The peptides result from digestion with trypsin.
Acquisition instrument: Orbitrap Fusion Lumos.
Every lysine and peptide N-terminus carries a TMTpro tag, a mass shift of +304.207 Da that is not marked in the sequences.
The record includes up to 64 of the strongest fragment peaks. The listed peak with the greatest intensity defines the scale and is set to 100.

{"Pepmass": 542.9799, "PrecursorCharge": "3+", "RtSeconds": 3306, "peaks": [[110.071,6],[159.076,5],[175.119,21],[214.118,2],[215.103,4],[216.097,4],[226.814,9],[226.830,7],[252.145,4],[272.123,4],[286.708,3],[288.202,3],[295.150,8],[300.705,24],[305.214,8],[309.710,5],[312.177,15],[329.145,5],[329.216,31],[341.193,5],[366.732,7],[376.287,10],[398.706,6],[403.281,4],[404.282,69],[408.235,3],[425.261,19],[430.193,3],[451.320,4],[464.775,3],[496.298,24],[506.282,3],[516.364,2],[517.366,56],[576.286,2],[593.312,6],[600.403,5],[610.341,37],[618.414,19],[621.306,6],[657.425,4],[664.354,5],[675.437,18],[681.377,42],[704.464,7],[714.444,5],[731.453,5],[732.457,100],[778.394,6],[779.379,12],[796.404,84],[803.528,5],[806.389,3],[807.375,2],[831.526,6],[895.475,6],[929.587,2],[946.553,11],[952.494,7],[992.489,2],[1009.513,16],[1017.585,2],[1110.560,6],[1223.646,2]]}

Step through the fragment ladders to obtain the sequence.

The precursor ion at m/z 542.9799 carries charge 3+, so its neutral mass is 1625.918 Da.

Series: y; read from: C-terminus; start: water plus a proton (19.018):
y1 175.119: +156.101 = R
y2 312.177: +137.058 = H
y3 425.261: +113.084 = L/I
y4 496.298: +71.037 = A
y5 610.341: +114.043 = N
y6 681.377: +71.036 = A
y7 796.404: +115.027 = D
y8 895.475: +99.071 = V
y9 952.494: +57.019 = G
y10 1009.513: +57.019 = G
y11 1110.560: +101.047 = T
y12 1223.646: +113.086 = L/I
From the final y ion to the whole peptide (MH+): 403.28 = V with the terminal +304.21

b ions in order from the N-terminus, measured from a proton (1.007):
b1 404.282: +403.275 = V with the terminal +304.21
b2 517.366: +113.084 = L/I
b3 618.414: +101.048 = T
b4 675.437: +57.023 = G
b5 732.457: +57.020 = G
b6 831.526: +99.069 = V
b7 946.553: +115.027 = D
b8 1017.585: +71.032 = A

The matched sequence, VLTGGVDANALHR, has a theoretical mass of 1625.917 Da. The mass differences alone cannot distinguish L from I.

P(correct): 99%
Peak annotations:
mz,ion
110.071,imm(H)
159.076,int TG
175.119,y1
214.118,int GGV
215.103,int VD
216.097,int TGG
272.123,int GVD
295.150,y2-NH3
305.214,tag ion
312.177,y2
329.145,int GGVD
341.193,y6++
376.287,a1
398.706,y7++
404.282,b1
408.235,y3-NH3
425.261,y3
496.298,y4
517.366,b2
593.312,y5-NH3
600.403,b3-H2O
610.341,y5
618.414,b3
657.425,b4-H2O
664.354,y6-NH3
675.437,b4
681.377,y6
704.464,a5
714.444,b5-H2O
732.457,b5
778.394,y7-H2O
779.379,y7-NH3
796.404,y7
803.528,a6
831.526,b6
895.475,y8
946.553,b7
952.494,y9
992.489,y10-NH3
1009.513,y10
1017.585,b8
1110.560,y11
1223.646,y12